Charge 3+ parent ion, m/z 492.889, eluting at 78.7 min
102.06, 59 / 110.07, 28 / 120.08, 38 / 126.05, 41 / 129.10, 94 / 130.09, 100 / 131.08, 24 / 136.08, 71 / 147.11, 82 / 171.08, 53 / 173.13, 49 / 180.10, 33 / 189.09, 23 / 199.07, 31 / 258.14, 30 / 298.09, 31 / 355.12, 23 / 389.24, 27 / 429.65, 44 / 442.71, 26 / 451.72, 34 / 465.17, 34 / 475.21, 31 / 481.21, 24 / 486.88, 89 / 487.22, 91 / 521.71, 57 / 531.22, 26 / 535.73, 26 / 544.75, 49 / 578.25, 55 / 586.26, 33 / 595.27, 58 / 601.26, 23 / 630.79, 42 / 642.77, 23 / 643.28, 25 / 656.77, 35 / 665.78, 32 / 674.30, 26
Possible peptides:
  ESATADAGYAILEK + a calcium ion in place of two protons (+37.947 Da) (site open), 40%
Fragment ions:
102.06, 59 = a1 / 110.07, 28 = ? / 120.08, 38 = ? / 126.05, 41 = ? / 129.10, 94 = y1-H2O / 130.09, 100 = y1-NH3 / 131.08, 24 = ? / 136.08, 71 = Imm-Y / 147.11, 82 = y1 / 171.08, 53 = ? / 173.13, 49 = ? / 180.10, 33 = ? / 189.09, 23 = a2 / 199.07, 31 = b2-H2O / 258.14, 30 = y2-H2O / 298.09, 31 = ? / 355.12, 23 = ? / 389.24, 27 = y3 / 429.65, 44 = ? / 442.71, 26 = ? / 451.72, 34 = ? / 465.17, 34 = ? / 475.21, 31 = ? / 481.21, 24 = ? / 486.88, 89 = p-H2O³⁺ / 487.22, 91 = p-NH3³⁺ / 521.71, 57 = ? / 531.22, 26 = ? / 535.73, 26 = ? / 544.75, 49 = y10²⁺ / 578.25, 55 = ? / 586.26, 33 = y11-H2O²⁺ / 595.27, 58 = y11²⁺ / 601.26, 23 = ? / 630.79, 42 = y12²⁺ / 642.77, 23 = ? / 643.28, 25 = ? / 656.77, 35 = ? / 665.78, 32 = ? / 674.30, 26 = y13²⁺

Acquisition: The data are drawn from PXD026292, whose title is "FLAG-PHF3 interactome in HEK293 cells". The sample derives from Homo sapiens. Sample details: strain: HEK293T; material: cells (anti-FLAG immunoprecipitate); treatment: empty vector control; time: 48 h after transfection; extract: glycine eluate, trypsin digest. The protease used was trypsin. The instrument was Q Exactive, and the fragmentation method was HCD.